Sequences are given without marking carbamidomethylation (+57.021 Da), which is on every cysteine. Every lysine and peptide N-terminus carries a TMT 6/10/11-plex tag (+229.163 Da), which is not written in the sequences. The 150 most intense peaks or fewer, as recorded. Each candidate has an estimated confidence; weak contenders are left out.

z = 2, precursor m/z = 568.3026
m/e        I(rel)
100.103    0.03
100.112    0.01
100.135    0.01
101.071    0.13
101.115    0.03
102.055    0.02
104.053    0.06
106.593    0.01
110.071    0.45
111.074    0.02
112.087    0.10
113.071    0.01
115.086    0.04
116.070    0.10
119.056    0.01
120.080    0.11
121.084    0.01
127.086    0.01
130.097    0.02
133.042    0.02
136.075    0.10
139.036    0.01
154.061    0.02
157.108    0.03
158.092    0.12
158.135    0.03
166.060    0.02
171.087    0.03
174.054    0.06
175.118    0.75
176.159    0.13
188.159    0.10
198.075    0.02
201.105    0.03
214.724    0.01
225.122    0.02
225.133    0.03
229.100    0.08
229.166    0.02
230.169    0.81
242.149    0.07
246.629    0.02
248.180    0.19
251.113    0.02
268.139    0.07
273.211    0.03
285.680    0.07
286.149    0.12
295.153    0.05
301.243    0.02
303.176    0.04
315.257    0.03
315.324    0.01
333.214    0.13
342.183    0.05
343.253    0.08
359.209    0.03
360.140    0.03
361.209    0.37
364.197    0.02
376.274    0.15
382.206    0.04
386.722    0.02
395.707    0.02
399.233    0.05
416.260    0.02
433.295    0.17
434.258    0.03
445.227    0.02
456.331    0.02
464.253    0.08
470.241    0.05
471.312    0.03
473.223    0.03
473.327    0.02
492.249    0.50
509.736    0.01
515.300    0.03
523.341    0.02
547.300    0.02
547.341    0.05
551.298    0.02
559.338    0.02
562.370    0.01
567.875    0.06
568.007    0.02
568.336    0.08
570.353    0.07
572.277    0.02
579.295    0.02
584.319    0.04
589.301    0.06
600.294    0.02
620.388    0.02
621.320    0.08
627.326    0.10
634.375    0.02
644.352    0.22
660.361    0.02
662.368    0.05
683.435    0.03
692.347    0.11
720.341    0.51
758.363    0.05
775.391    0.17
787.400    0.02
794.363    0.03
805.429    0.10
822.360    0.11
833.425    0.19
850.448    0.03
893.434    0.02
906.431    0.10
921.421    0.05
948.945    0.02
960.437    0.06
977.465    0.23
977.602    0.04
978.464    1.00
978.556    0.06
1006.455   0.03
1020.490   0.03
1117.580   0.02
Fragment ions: Imm-Q 101.071; Imm-M 104.053; Imm-R-NH3 112.087; y1-H2O 157.108; y1-NH3 158.092; y1 175.118; cleaved tag 230.169; y2-NH3 286.149; y2 303.176; a1 333.214; int(PML) 342.183; int(MPM) 360.140; b1 361.209; y3-NH3 399.233; y3 416.260; a2 464.253; int(PMLQ) 470.241; int(MPML) 473.223; b2 492.249; y4 547.300; b3 589.301; y5-NH3 627.326; y5 644.352; a4 692.347; b4 720.341; y6-NH3 758.363; y6 775.391; a5 805.429; b5 833.425
Best hit: MMPMLQR (99%)
Modifications: only the fixed ones | Explained intensity: 48% | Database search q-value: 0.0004 | Neutral mass: 1134.591 Da | Order not fixed by the main ion series: none

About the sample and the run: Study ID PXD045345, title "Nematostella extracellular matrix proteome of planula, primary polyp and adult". Derived from Nematostella vectensis. Digest: trypsin. The data come from Q Exactive.